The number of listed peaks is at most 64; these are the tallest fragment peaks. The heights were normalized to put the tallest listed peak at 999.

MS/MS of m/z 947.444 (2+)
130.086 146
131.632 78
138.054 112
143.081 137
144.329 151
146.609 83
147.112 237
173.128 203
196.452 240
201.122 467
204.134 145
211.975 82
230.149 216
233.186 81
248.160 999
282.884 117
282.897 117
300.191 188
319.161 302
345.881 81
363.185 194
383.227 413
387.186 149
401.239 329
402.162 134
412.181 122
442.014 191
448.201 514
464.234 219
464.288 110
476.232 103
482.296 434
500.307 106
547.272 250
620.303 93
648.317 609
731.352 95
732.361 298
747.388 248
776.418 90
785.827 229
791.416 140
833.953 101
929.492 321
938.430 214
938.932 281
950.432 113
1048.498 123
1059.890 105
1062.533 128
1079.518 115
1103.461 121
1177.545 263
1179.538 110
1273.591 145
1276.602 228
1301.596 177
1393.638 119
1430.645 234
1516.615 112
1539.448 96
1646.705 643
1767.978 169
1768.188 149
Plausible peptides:
1. AASGDVESDRDVVETDTK (high, 90%)
Mods: none | Molecular formula: C75H124N22O35 | Bond coverage: 10 of 17 | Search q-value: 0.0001 | Protein's organism: Sparus aurata | Measured neutral mass: 1892.873 Da | Order not shown by the fragments: S3-D5, E7-D9, R10-D11
Ions assigned: y1-NH3 at 130.086, b2 at 143.081, y1 at 147.112, y2-H2O at 230.149, y2 at 248.160, y3 at 363.185, b5 at 402.162, y4 at 464.234, y7 at 791.416, parent-H2O^2+ at 938.430, parent-NH3^2+ at 938.932, y9 at 1062.533, b11 at 1103.461, a13 at 1273.591, b13 at 1301.596, y12 at 1393.638, b14 at 1430.645, b16 at 1646.705

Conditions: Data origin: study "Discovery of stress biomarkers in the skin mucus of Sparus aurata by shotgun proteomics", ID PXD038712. Sample: Sparus aurata. Experimental condition: material: skin mucus; treatment: repeated net-handling. For digestion, trypsin was used. The measurements were made on Q Exactive.